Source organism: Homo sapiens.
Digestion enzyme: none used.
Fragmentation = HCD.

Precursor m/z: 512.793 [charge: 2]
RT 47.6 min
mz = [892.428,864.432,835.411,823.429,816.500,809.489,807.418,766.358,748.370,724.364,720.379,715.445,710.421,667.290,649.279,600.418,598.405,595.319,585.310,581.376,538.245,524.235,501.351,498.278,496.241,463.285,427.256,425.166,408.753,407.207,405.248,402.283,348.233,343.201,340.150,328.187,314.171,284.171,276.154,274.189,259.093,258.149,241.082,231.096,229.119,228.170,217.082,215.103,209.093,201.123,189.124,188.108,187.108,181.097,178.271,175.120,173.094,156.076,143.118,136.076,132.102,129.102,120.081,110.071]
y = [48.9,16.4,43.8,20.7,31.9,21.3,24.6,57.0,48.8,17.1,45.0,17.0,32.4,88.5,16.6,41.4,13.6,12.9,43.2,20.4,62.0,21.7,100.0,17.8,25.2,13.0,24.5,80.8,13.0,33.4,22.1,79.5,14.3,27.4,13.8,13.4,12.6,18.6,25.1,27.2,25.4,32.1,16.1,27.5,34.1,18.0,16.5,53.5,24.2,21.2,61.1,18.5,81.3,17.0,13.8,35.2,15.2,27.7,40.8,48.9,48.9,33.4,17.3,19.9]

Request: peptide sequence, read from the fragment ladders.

Converting the precursor at m/z 512.793 (2+) to neutral mass gives 1023.571 Da.

y-ion series, C-terminus onward, starting at 19.018 (water plus a proton):
y1 175.120: +156.102 = R
y2 274.189: +99.069 = V
y3 402.283: +128.094 = K
y4 501.351: +99.068 = V
y5 600.418: +99.067 = V
y6 715.445: +115.027 = D
y7 816.500: +101.055 = T
From the last y ion to the whole peptide (MH+): 208.08 = tentatively A + H, order unknown

b ladder from the N-terminus, baseline proton = 1.007:
b2 209.093: +208.086 = tentatively A + H, order unknown
b4 425.166: +216.073 = tentatively D + T, or E + S, order unknown
b5 524.235: +99.069 = V

That gives {208.086}TDVVKVR; these steps do not settle the rest.

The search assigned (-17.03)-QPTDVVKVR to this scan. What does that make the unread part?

(-17.03)-QP weighs 208.085, for the gap of 208.086.
Whole peptide: calculated 1023.571 Da, measured 1023.571.

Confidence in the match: very high, 99%
Explained peaks: 175.12 -> y1, 274.19 -> y2, 402.28 -> y3, 501.35 -> y4, 600.42 -> y5, 715.45 -> y6, 816.50 -> y7, 408.75 -> y7^2, 209.09 -> b2, 425.17 -> b4, 524.24 -> b5, 181.10 -> a2, 496.24 -> a5, 314.17 -> int DVV